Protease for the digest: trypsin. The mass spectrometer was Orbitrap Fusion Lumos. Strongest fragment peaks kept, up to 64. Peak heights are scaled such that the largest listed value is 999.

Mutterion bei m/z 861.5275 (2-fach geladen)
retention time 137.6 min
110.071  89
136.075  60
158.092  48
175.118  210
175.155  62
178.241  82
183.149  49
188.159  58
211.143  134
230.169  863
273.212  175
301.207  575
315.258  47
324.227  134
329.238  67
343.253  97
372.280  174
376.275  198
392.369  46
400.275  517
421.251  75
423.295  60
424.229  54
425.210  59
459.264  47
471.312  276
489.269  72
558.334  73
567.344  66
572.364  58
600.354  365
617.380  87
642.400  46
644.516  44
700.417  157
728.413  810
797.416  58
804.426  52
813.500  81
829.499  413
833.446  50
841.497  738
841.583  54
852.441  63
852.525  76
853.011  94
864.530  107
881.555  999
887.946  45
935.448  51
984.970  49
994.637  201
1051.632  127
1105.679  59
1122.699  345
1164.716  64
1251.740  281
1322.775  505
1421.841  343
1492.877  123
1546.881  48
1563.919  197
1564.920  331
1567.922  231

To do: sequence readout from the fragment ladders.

Given a precursor m/z of 861.5275 and a charge of 2+, the neutral mass equals 1721.040 Da.

y series read C-terminus first; origin at water plus a proton (19.018):
y1 175.118: +156.100 = R
y? 459.264: +284.146 = maybe F + H, or Q + R; order not shown
y? 558.334: +99.070 = V
y? 881.555: +323.221 = a gap (residues unknown)
y? 994.637: +113.082 = L/I
y? 1122.699: +128.062 = Q
y? 1251.740: +129.041 = E
y? 1322.775: +71.035 = A
y? 1421.841: +99.066 = V
Remaining mass between the last y ion and MH+: 300.21 = A with the terminal +229.16

We read the b series from the N-terminus, starting from a proton (1.007):
b1 301.207: +300.200 = A with the terminal +229.16
b2 400.275: +99.068 = V
b3 471.312: +71.037 = A
b4 600.354: +129.042 = E
b5 728.413: +128.059 = Q
b6 841.497: +113.084 = L/I
b8 1051.632: +210.135 = maybe L/I + P; order not shown
b9 1164.716: +113.084 = L/I

Putting the steps together: (+229.16)-AVAEQL{210.135}LV{284.146}R. This is not a full sequence. L = Leu or Ile.

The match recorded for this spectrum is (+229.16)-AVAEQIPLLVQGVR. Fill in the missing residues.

PL accounts for the 210.135 gap (calc. 210.137).
QGV accounts for the 284.146 gap (calc. 284.148).
Calculated mass 1721.040 Da; observed 1721.040 Da.

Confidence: 99%
Fragment ions: 175.118 y1, 459.264 y4, 558.334 y5, 881.555 y8, 994.637 y9, 1122.699 y10, 1251.740 y11, 1322.775 y12, 1421.841 y13, 301.207 b1, 400.275 b2, 471.312 b3, 600.354 b4, 728.413 b5, 841.497 b6, 1051.632 b8, 1164.716 b9, 158.092 y1-NH3, 864.530 y8-NH3, 1105.679 y10-NH3, 273.212 a1, 372.280 a2, 700.417 a5, 813.500 a6, 852.525 p-H2O++, 853.011 p-NH3++, 183.149 internal IP-CO, 211.143 internal IP, 324.227 internal IPL, 423.295 internal PLLV, 230.169 tag ion